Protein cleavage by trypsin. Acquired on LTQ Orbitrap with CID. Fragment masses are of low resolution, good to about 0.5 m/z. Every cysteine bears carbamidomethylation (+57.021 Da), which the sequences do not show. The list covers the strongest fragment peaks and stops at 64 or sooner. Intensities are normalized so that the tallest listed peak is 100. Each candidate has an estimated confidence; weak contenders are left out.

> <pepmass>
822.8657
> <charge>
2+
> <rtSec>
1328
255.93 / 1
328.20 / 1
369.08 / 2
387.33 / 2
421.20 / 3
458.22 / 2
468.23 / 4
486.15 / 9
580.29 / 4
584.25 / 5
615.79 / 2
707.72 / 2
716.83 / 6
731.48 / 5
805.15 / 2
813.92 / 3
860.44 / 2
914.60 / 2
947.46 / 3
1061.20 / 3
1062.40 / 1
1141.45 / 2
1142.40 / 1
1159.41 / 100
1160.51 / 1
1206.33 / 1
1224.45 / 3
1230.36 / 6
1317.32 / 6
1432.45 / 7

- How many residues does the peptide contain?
  Length: 14 residues.

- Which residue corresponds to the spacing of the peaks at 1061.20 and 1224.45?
  The residue mass of tyrosine (Y) is 163.06, which matches the gap of 163.25.

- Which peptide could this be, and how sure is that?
  LVDSAPDSEFYCNK
Certainty: 99%

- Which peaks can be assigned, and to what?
  b3 at 328.20, a4 at 387.33, y3 at 421.20, b5-18 at 468.23, b5 at 486.15, y9(2+) at 580.29, y4 at 584.25, y12(2+) at 716.83, y5 at 731.48, precursor-18(2+) at 813.92, y6 at 860.44, y7 at 947.46, b10 at 1061.20, y9 at 1159.41, y9 isotope at 1160.51, b11 at 1224.45, y10 at 1230.36, y11 at 1317.32, y12 at 1432.45

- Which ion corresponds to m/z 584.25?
  The ion at m/z 584.25 is y4, corresponding to the last 4 residues (YCNK), charge 1+.